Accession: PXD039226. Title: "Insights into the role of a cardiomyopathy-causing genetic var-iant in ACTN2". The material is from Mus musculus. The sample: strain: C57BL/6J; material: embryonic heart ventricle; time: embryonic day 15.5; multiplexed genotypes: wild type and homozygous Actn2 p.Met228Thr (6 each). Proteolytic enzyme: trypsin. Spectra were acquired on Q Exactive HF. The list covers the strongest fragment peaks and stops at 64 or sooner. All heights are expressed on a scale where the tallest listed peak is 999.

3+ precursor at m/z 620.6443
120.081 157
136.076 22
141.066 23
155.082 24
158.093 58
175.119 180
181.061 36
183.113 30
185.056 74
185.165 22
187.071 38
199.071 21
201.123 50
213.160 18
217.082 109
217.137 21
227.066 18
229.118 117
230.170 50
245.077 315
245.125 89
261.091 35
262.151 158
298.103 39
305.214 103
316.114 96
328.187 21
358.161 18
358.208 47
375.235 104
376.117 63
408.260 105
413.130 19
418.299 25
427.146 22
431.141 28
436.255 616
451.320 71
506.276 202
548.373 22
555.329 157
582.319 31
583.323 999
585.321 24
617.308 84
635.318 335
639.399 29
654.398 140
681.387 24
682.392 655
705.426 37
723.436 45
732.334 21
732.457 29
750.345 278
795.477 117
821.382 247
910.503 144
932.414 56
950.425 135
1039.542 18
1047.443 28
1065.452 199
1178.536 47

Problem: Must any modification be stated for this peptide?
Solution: Yes. The peptide carries the following: a TMTpro tag on the N-terminus.

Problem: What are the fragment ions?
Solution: y1 +R at 175.119; y2 +S at 262.151; y3 +L at 375.235; y4 +M at 506.276; y5 +E at 635.318; y6 +D at 750.345; y7 +A at 821.382; y8 +E at 950.425; y9 +D at 1065.452; y10 +L at 1178.536; b1 +[+304.2071]-M at 436.255; b2 +F at 583.323; b3 +V at 682.392; b4 +L at 795.477; b5 +D at 910.503; b6 +E at 1039.542; y1-NH3 at 158.093; y2-NH3 at 245.125; y3-NH3 at 358.208; y5-H2O at 617.308; y6-H2O at 732.334; y8-H2O at 932.414; y9-H2O at 1047.443; a1 at 408.260; a2 at 555.329; a3 at 654.398; int(LS-H2O) at 183.113; int(VL-CO) at 185.165; int(AD) at 187.071; int(LS) at 201.123; int(VL) at 213.160; int(DE-CO) at 217.082; int(DE-H2O) at 227.066; int(LD) at 229.118; int(DE) at 245.077; int(EM) at 261.091; int(DEA-H2O) at 298.103; int(DEA) at 316.114; int(VLD) at 328.187; int(LDE) at 358.161; int(DEM) at 376.117; int(DEAD) at 431.141; immonium F at 120.081; intact tag at 305.214

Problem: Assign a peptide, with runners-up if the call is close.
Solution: [+304.2071]-MFVLDEADEMLSR, 99%

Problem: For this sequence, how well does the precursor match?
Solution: The expected m/z is 620.6449, making the error -1.0 ppm.